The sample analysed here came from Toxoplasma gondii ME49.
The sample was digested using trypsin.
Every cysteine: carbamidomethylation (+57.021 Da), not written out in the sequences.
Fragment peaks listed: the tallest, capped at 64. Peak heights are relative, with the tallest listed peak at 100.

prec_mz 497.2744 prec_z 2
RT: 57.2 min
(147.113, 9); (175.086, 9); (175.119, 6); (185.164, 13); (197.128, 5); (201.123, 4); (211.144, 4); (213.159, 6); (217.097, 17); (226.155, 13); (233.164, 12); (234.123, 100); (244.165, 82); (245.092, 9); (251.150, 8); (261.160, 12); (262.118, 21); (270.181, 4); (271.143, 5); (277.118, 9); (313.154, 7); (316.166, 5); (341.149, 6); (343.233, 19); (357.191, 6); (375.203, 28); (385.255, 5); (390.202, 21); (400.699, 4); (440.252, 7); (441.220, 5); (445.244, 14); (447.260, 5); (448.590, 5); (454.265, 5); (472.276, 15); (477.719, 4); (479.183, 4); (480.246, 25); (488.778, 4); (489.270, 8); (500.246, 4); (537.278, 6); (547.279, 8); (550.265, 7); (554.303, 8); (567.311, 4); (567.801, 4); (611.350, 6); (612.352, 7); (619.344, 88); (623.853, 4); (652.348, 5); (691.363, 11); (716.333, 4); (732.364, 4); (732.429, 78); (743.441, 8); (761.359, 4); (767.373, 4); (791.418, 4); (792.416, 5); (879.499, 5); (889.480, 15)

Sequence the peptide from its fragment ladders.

Precursor m/z 497.2744 at 2+ works out to 992.534 Da neutral mass.

y fragments, read from the C-terminus, starting with one water and one proton (19.018):
y1 147.113: +128.095 = K
y2 244.165: +97.052 = P
y3 343.233: +99.068 = V
y4 472.276: +129.043 = E
y5 619.344: +147.068 = F
y6 732.429: +113.085 = L/I
y7 879.499: +147.070 = F
How far from the last y ion to MH+? 114.04 = N

Starting from a proton (1.007), the b series reads from the N-terminus:
b2 262.118: +261.111 = a gap that could be F + N
b3 375.203: +113.085 = L/I

NFLFEVPK, calculated mass 992.533 Da, is the peptide that was matched. The masses do not tell L from I, so that choice is not read from the ladders.

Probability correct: 99%
Assigned peaks:
mz,ion
234.12,a(2)
619.34,y(5)
244.17,y(2)
732.43,y(6)
375.20,b(3)
390.20,internal-LFE
262.12,b(2)
343.23,y(3)
472.28,y(4)
226.16,y(2)-H2O
261.16,internal-FL
233.16,internal-FL-CO
277.12,internal-FE
147.11,y(1)
245.09,b(2)-NH3
489.27,internal-LFEV
440.25,y(7)^2+
357.19,b(3)-H2O
879.50,y(7)
454.27,y(4)-H2O
197.13,internal-VP
732.36,b(6)-H2O